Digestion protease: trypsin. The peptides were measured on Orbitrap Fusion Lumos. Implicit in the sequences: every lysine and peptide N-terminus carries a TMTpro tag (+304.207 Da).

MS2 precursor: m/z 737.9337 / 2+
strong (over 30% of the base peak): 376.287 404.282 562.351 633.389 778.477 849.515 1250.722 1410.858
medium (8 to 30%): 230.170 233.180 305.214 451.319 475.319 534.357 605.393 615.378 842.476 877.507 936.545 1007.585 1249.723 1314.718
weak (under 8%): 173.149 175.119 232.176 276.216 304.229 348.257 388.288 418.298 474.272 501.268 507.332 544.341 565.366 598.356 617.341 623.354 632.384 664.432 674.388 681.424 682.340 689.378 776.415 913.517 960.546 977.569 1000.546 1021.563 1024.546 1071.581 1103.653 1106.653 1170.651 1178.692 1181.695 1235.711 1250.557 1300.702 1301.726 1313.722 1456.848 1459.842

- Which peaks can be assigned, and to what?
  451.319 y1 +K
598.356 y2 +M(+15.99)
842.476 y4 +PF
913.517 y5 +A
1000.546 y6 +S
1071.581 y7 +A
404.282 b1 +V
475.319 b2 +A
562.351 b3 +S
633.389 b4 +A
877.507 b6 +PF
1024.546 b7 +M(+15.99)
681.424 y3-CH4SO
778.477 y4-CH4SO
936.545 y6-CH4SO
1007.585 y7-CH4SO
544.341 b3-H2O
615.378 b4-H2O
960.546 b7-CH4SO
376.287 a1
534.357 a3
605.393 a4
849.515 a6
305.214 intact tag

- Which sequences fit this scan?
  VASAPFM(+15.99)K [secure, 99%]